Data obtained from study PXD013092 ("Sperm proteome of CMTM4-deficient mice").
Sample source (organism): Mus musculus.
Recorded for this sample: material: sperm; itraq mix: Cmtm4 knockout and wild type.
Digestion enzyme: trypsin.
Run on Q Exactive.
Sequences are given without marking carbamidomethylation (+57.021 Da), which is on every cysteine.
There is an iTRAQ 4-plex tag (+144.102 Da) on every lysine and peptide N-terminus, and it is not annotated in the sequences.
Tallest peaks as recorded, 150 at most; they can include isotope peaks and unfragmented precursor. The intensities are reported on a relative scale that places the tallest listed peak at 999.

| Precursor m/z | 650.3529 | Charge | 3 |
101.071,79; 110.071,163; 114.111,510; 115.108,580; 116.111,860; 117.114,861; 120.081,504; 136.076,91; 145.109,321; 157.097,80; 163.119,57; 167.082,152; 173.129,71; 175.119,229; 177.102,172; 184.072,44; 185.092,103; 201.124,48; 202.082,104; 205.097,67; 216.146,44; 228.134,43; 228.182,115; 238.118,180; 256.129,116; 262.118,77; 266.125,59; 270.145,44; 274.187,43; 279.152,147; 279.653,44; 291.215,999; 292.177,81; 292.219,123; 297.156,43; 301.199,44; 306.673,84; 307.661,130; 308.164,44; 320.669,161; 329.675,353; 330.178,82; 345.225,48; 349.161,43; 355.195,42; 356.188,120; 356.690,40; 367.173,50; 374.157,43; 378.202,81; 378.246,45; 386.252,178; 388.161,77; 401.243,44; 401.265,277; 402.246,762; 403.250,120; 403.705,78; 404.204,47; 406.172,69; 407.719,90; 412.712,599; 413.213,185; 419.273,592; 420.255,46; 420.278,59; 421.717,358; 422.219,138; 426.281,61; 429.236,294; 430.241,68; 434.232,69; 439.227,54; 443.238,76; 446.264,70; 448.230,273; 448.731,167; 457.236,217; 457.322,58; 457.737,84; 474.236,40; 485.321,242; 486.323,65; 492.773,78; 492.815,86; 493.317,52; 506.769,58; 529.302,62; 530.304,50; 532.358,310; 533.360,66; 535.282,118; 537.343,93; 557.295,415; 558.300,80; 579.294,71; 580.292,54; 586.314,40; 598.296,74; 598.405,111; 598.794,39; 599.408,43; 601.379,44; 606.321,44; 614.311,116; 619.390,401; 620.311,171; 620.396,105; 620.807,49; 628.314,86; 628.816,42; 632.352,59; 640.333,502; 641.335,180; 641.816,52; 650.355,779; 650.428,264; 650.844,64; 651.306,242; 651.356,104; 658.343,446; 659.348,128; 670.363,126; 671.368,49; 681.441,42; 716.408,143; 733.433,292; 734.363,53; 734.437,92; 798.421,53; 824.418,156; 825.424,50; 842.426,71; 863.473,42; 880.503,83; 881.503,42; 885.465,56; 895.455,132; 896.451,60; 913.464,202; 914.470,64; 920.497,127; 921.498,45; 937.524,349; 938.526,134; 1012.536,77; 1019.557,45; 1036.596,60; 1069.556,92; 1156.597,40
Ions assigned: 291.22 is y1; 419.27 is y2; 532.36 is y3; 619.39 is y4; 733.43 is y5; 880.50 is y6; 937.52 is y7; 1036.60 is y8; 292.18 is b1; 429.24 is b2; 557.30 is b3; 279.15 is b3++; 658.34 is b4; 329.68 is b4++; 378.20 is b5++; 842.43 is b6; 421.72 is b6++; 913.46 is b7; 457.24 is b7++; 1012.54 is b8; 506.77 is b8++; 1069.56 is b9; 535.28 is b9++; 274.19 is y1-NH3; 401.27 is y2-H2O; 402.25 is y2-NH3; 601.38 is y4-H2O; 716.41 is y5-NH3; 863.47 is y6-NH3; 920.50 is y7-NH3; 1019.56 is y8-NH3; 270.15 is b3-H2O++; 640.33 is b4-H2O; 320.67 is b4-H2O++; 824.42 is b6-H2O; 412.71 is b6-H2O++; 895.46 is b7-H2O; 448.23 is b7-H2O++; 401.24 is a2; 529.30 is a3; 885.47 is a7; 650.36 is prec+++; 157.10 is internal VG; 167.08 is internal PS-H2O; 173.13 is internal SI-CO; 177.10 is internal GF-CO; 184.07 is internal NS-H2O; 185.09 is internal PS; 201.12 is internal SI; 202.08 is internal NS; 205.10 is internal GF; 228.13 is internal AVG; 238.12 is internal PSA-H2O; 256.13 is internal PSA; 262.12 is internal FN; 266.13 is internal HQ; 349.16 is internal HQT-H2O; 355.20 is internal PSAV; 367.17 is internal HQT; 406.17 is internal GFNS; 101.07 is imm. Q; 110.07 is imm. H; 120.08 is imm. F; 145.11 is cleaved tag; 114.11 is reporter ion; 115.11 is reporter ion; 116.11 is reporter ion; 117.11 is reporter ion; 279.65 is b3++ 13C; 292.22 is y1 13C; 330.18 is b4++ 13C; 403.25 is y2-NH3 13C; 413.21 is b6-H2O++ 13C; 420.28 is y2 13C; 422.22 is b6++ 13C; 430.24 is b2 13C; 448.73 is b7-H2O++ 13C; 457.74 is b7++ 13C; 533.36 is y3 13C; 558.30 is b3 13C; 620.40 is y4 13C; 641.34 is b4-H2O 13C; 659.35 is b4 13C; 734.44 is y5 13C; 825.42 is b6-H2O 13C; 881.50 is y6 13C; 896.45 is b7-H2O 13C; 914.47 is b7 13C; 921.50 is y7-NH3 13C; 938.53 is y7 13C
Best hit: FHQTPSAVGFNSIQK [99%]
Modified residues: only the fixed ones
Elemental formula: C83[13C]6H137N23[15N]2O24
Error: -2.1 ppm
Bonds covered: 14 of 14
Protein match: Coiled-coil domain-containing protein 183 (Ccdc183, A2AJB1)
Taxon: Mus musculus
Observed mass: 1948.037 Da